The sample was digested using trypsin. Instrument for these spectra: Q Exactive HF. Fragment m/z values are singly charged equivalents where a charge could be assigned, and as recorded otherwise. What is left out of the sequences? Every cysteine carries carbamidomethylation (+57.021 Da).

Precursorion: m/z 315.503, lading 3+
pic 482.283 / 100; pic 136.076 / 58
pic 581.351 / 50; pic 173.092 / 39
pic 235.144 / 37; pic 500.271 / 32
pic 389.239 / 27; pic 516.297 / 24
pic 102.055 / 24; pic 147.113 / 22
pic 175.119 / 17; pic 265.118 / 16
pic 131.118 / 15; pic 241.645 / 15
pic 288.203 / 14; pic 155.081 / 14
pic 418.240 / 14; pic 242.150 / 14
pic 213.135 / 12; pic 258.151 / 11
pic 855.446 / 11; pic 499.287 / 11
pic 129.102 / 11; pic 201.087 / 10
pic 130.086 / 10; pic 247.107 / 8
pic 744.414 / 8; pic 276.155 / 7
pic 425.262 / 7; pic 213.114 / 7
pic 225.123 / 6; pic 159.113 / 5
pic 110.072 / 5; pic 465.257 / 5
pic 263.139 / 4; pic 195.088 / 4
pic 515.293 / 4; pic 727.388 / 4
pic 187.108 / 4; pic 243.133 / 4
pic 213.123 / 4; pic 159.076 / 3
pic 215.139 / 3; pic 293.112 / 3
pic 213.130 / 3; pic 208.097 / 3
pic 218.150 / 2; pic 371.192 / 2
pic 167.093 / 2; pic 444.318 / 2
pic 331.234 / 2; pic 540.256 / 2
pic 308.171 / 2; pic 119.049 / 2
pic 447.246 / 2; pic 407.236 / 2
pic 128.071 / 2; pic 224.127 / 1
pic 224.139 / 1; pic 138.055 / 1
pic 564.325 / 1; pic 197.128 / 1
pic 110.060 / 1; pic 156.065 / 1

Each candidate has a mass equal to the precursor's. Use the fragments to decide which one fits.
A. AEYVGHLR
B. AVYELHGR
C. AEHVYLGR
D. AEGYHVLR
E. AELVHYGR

AEYVGHLR, candidate A. Matching the b and y ions to the spectrum gives 9 for A, 3 for B, 3 for C, 4 for D and 3 for E.

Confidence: near certain
Peaks accounted for: 175.119 (y(1)); 288.203 (y(2)); 425.262 (y(3)); 213.135 (y(3)(2+)); 482.283 (y(4)); 241.645 (y(4)(2+)); 581.351 (y(5)); 744.414 (y(6)); 201.087 (b(2)); 465.257 (y(4)-17); 564.325 (y(5)-17); 727.388 (y(6)-17); 855.446 (y(7)-18); 173.092 (a(2)); 167.093 (GH-28 internal); 195.088 (GH internal); 235.144 (YV-28 internal); 263.139 (YV internal); 265.118 (EY-28 internal); 293.112 (EY internal); 308.171 (GHL internal); 102.055 (immonium E); 110.072 (immonium H); 136.076 (immonium Y)